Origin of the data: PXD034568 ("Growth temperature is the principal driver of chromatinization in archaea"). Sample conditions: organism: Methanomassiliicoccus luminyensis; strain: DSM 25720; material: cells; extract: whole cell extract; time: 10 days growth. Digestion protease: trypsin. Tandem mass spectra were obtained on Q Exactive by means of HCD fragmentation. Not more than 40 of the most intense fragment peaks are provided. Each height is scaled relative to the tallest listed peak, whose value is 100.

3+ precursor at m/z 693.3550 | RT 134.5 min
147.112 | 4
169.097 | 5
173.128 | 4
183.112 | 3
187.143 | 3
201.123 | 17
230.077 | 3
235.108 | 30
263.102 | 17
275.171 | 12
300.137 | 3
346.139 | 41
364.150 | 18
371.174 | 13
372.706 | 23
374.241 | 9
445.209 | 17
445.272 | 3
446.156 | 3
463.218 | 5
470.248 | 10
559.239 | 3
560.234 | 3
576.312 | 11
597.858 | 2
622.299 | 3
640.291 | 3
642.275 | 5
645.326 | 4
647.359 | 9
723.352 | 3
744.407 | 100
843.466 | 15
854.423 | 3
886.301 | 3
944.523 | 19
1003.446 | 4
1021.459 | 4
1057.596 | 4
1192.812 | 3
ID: DFSVLSGDDALTLPAMAVGAK
Match probability: 0.80
Competing matches: DFSLVSGDDALTLPAMAVGAK (0.10)
The peaks leave doubt about the order of one residue pair.
Explained peaks for the first candidate: 147.11 = y_1, 169.10 = internal-PA, 201.12 = y_2-NH3, 235.11 = a_2, 263.10 = b_2, 275.17 = y_3, 300.14 = internal-PAM, 371.17 = internal-PAMA, 372.71 = y_8^2+, 374.24 = y_4, 445.27 = y_5, 576.31 = y_6, 647.36 = y_7, 744.41 = y_8